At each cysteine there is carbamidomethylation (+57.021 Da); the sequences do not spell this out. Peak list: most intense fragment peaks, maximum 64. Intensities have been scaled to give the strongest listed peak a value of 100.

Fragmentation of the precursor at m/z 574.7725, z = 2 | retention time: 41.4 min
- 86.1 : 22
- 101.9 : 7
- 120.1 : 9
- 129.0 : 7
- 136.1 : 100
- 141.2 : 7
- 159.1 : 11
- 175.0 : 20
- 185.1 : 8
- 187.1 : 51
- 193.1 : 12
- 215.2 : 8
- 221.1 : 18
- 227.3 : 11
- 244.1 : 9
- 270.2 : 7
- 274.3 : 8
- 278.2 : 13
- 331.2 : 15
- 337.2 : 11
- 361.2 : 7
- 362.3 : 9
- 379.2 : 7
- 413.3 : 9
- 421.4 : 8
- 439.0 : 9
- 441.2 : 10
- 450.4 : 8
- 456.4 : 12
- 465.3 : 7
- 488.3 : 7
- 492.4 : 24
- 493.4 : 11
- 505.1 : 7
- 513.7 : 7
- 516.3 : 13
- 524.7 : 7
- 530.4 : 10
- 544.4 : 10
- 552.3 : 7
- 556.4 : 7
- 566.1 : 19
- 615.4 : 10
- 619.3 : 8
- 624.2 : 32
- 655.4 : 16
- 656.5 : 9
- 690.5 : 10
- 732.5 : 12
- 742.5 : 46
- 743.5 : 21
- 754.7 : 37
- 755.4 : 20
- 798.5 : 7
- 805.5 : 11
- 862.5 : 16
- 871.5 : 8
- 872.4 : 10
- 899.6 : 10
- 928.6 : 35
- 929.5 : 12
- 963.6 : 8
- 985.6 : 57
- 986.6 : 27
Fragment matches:
y1: 175.0
y2: 274.3
y3: 421.4
y4: 492.4
y5: 655.4
y6: 742.5
y7: 871.5
y8: 928.6
y9: 985.6
b2: 221.1
b3: 278.2
a2: 193.1
a4: 379.2
precursor-18^2: 566.1
imm F: 120.1
y5 M+1: 656.5
y6 M+1: 743.5
y8 M+1: 929.5
y9 M+1: 986.6
Putative peptide: YGGESYAFVR
Match probability: 0.99
Mods: none; Calculated mass: 1147.5298 Da; Mass error: +0.5 ppm; From protein: Chaperonin GroS protein (TGME49_273960, S8EZ13); Organism: Toxoplasma gondii; Precursor neutral mass: 1147.530 Da

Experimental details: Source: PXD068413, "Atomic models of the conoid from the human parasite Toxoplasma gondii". Species of origin: Toxoplasma gondii. Cryo-EM structures of the Toxoplasma gondii conoid complexes were determined and conoid proteins identified. Proteomics of isolated conoid preparations (gel-separated, pooled sections) supported protein identification; a single run is deposited. Enzyme used for proteolysis: trypsin. Instrument for these spectra: Orbitrap Eclipse. Expect fragment mass errors of up to 0.5 m/z.